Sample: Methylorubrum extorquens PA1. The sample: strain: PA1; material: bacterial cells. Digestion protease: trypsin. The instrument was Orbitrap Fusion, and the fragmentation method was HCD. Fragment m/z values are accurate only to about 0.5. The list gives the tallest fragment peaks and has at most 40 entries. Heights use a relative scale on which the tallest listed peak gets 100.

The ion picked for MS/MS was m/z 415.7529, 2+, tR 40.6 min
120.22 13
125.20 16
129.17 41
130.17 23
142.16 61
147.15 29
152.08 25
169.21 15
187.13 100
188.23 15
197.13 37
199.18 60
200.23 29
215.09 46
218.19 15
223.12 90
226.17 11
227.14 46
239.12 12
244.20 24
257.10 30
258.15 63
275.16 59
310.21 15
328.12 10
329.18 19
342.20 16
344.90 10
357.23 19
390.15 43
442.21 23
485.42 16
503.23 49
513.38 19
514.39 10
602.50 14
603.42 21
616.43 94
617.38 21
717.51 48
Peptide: LTLLDQK - 99%
Modified residues: none
Chemical formula: C37H67N9O12
Error: +0.4 ppm
Bonds covered: 6 of 6
Protein: Cobaltochelatase subunit CobS (cobS, A0A1S1NV46)
Measured neutral mass: 829.491 Da
Fragment matches:
120.22 13 ?
125.20 16 ?
129.17 41 y1-H2O
130.17 23 ?
142.16 61 ?
147.15 29 y1
152.08 25 ?
169.21 15 ?
187.13 100 a2
188.23 15 ?
197.13 37 b2-H2O
199.18 60 ?
200.23 29 ?
215.09 46 b2
218.19 15 ?
223.12 90 ?
226.17 11 ?
227.14 46 ?
239.12 12 ?
244.20 24 ?
257.10 30 y2-H2O
258.15 63 ?
275.16 59 y2
310.21 15 b3-H2O
328.12 10 b3
329.18 19 ?
342.20 16 ?
344.90 10 ?
357.23 19 ?
390.15 43 y3
442.21 23 ?
485.42 16 ?
503.23 49 y4
513.38 19 ?
514.39 10 ?
602.50 14 ?
603.42 21 ?
616.43 94 y5
617.38 21 y5 isotope
717.51 48 y6